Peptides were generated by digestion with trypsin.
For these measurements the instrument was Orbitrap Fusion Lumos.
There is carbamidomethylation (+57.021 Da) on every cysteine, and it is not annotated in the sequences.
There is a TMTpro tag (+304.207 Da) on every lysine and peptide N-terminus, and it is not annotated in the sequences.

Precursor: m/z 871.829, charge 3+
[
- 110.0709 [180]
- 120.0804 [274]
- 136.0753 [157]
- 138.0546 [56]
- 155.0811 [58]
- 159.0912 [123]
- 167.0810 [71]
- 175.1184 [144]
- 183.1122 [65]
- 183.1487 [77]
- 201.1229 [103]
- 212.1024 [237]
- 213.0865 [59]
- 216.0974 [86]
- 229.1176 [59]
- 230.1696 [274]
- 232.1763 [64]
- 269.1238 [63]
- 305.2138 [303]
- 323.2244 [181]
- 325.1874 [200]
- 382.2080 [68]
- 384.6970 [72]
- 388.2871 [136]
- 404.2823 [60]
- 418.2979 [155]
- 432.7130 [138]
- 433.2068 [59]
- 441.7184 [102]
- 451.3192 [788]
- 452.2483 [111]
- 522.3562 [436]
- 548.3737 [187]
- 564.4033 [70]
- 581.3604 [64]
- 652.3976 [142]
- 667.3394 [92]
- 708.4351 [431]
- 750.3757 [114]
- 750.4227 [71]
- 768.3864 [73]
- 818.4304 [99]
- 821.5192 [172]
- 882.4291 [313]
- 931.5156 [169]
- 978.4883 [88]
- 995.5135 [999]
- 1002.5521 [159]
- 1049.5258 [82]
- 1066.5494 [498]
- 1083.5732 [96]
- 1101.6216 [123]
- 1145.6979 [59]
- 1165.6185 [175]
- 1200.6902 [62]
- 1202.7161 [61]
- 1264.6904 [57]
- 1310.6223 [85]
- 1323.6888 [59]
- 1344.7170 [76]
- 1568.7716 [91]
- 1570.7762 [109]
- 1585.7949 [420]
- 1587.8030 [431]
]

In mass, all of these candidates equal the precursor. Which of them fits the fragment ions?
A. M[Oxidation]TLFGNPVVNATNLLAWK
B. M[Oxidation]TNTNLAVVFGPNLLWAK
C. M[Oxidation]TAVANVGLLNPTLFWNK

M[Oxidation]TNTNLAVVFGPNLLWAK, choice B. Count the b and y ions that match: 4 for A, 14 for B and 2 for C.

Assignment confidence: 99%
Ion assignments: {"imm. F": 120.0804, "int. GP": 155.0811, "imm. W": 159.0912, "int. PN": 212.1024, "int. TN": 216.0974, "int. GPN": 269.1238, "intact tag": 305.2138, "int. PNL": 325.1874, "int. GPNL": 382.2080, "y1": 451.3192, "b1": 452.2483, "y2": 522.3562, "b3": 667.3394, "y3": 708.4351, "b4-H2O": 750.3757, "b4": 768.3864, "b5-CH4SO": 818.4304, "y4": 821.5192, "b5": 882.4291, "b6-CH4SO": 931.5156, "b6-NH3": 978.4883, "b6": 995.5135, "b7-CH4SO": 1002.5521, "b7-NH3": 1049.5258, "b7": 1066.5494, "b8-CH4SO": 1101.6216, "y7": 1145.6979, "b8": 1165.6185, "b9-CH4SO": 1200.6902, "y8": 1202.7161, "b9": 1264.6904}